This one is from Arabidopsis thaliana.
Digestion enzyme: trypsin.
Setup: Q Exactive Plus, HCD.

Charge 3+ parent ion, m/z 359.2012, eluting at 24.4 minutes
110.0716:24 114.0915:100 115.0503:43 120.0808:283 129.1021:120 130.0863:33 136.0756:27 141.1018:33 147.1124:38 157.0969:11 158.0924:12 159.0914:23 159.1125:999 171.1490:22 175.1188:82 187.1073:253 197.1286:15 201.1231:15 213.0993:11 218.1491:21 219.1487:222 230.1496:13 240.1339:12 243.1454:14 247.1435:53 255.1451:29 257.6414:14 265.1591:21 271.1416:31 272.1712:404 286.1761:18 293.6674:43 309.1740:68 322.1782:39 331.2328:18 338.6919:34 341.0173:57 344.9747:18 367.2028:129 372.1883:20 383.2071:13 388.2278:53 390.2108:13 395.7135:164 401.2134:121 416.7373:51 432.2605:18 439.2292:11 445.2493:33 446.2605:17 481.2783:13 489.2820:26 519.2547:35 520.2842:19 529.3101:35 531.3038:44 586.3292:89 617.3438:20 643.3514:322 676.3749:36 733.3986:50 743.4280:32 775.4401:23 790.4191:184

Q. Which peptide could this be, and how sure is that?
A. SVVFK[+114.0429]EPR
Assignment confidence: confident, 99%

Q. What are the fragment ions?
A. a(2) 159.11; y(2) 272.17; y(4) 643.35; imm F 120.08; b(2) 187.11; int(VF-28) 219.15; y(5) 790.42; y(5)^2+ 395.71; y(3) 401.21; y(1) 175.12; int(VF) 247.14; y(4)^2+ 322.18; int(FK[+114.0429]E) 519.25; y(6)^2+ 445.25; y(2)-17 255.15; int(VFK[+114.0429]) 489.28; int(K[+114.0429]E) 372.19; b(3) 286.18; y(3)-18 383.21; int(FK[+114.0429]) 390.21; y(1)-17 158.09

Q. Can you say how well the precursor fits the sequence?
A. Calc. m/z 359.2013, error -0.4 ppm.

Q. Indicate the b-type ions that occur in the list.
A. b2 and b3.

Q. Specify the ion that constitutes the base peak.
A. m/z 159.1125 is identified as a(2), representing the first 2 residues (SV), charge 1+, minus CO.

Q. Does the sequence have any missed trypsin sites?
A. It has none.